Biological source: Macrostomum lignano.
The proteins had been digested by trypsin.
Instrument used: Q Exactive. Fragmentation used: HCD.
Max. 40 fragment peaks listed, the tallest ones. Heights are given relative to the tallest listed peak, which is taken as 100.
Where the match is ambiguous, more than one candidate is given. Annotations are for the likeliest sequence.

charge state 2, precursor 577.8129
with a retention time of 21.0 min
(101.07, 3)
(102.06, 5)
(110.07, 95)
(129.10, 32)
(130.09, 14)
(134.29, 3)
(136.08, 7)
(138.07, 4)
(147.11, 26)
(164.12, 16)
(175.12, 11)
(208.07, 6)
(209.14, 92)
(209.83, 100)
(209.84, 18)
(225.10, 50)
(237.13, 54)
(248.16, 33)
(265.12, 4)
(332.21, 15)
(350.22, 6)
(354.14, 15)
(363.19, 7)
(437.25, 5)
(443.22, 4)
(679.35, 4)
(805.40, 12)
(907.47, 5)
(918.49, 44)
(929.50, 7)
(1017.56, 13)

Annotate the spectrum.
147.11 y1 +K | 248.16 y2 +T | 363.19 y3 +D | 805.40 y7 | 918.49 y8 +I | 1017.56 y9 +V | 237.13 b2 +HV | 350.22 b3 +I | 437.25 b4 +S | 679.35 b6 +NQ | 907.47 b8 +LD | 129.10 y1-18 | 130.09 y1-17 | 332.21 b3-18 | 209.14 a2 | 443.22 ISNQ internal | 101.07 Q immonium | 110.07 H immonium

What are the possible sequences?
HVISNQLDTK
Estimated probability: 0.99
Alternatives: n/a